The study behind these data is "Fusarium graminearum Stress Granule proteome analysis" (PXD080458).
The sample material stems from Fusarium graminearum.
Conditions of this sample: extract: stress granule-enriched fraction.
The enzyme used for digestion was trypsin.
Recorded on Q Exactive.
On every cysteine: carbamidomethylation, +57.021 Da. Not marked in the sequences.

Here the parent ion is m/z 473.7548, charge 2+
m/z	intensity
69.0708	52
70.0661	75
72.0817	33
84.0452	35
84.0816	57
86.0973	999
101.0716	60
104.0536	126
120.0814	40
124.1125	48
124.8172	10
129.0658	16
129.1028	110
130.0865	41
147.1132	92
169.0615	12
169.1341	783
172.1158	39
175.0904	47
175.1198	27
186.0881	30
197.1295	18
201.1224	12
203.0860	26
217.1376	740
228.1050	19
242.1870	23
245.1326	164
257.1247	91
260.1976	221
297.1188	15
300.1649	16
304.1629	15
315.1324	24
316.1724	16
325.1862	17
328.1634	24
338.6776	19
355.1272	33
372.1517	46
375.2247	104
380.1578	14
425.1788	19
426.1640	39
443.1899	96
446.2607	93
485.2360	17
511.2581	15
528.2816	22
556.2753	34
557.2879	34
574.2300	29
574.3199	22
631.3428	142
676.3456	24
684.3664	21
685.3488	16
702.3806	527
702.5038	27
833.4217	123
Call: IMAGQADLK (99%)
PTMs: none | Explained intensity: 71% | Cleavages seen: 8 of 8 | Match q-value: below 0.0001 | Observed mass: 945.495 Da | Order taken from the database: none
Marked peaks: Q-17 immonium = 84.05; K-17 immonium = 84.08; L/I immonium = 86.10; Q immonium = 101.07; M immonium = 104.05; internal AG = 129.07; y1-18 = 129.10; y1-17 = 130.09; y1 = 147.11; internal MA-28 = 175.09; internal GQ = 186.09; internal MA = 203.09; a2 = 217.14; y2-18 = 242.19; b2 = 245.13; internal AGQ = 257.12; y2 = 260.20; internal QAD = 315.13; b3 = 316.17; internal AGQA = 328.16; internal GQAD = 372.15; y3 = 375.22; y4 = 446.26; y5 = 574.32; y6 = 631.34; y7-18 = 684.37; y7-17 = 685.35; y7 = 702.38; y8 = 833.42